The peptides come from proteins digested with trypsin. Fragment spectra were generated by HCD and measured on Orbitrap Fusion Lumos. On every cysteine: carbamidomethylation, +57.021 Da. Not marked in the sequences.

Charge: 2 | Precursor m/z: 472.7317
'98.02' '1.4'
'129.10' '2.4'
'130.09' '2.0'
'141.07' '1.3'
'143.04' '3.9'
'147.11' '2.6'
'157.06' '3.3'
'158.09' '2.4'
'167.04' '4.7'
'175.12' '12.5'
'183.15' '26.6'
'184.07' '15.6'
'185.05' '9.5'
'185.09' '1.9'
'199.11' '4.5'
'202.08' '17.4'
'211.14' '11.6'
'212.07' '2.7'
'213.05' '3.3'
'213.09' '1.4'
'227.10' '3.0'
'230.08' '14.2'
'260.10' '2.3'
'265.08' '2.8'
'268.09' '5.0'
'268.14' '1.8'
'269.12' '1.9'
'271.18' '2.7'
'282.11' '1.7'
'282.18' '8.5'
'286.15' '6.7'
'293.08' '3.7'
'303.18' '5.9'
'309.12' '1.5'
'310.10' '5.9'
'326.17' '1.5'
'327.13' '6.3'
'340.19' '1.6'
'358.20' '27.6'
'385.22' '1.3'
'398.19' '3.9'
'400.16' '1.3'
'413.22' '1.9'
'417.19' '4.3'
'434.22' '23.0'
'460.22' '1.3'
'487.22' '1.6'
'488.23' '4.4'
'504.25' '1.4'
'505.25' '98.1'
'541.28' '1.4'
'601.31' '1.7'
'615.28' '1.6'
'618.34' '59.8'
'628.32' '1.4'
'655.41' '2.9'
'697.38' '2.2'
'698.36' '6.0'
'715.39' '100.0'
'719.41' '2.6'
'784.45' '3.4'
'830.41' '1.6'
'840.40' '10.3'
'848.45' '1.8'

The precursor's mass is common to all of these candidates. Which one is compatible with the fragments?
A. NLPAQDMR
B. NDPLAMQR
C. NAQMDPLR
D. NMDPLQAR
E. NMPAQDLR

Pick B, NDPLAMQR.

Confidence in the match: 99%
Assigned peaks: 158.09 is y1-NH3, 175.12 is y1, 183.15 is PL-CO internal, 185.09 is DP-CO internal, 202.08 is a2, 211.14 is PL internal, 212.07 is b2-H2O, 213.05 is b2-NH3, 213.09 is DP internal, 230.08 is b2, 260.10 is MQ internal, 282.18 is PLA internal, 286.15 is y2-NH3, 303.18 is y2, 309.12 is b3-H2O, 310.10 is b3-NH3, 326.17 is DPL internal, 327.13 is b3, 358.20 is y6^2, 413.22 is PLAM internal, 417.19 is y3-NH3, 434.22 is y3, 488.23 is y4-NH3, 505.25 is y4, 541.28 is PLAMQ internal, 601.31 is y5-NH3, 618.34 is y5, 698.36 is y6-NH3, 715.39 is y6, 830.41 is y7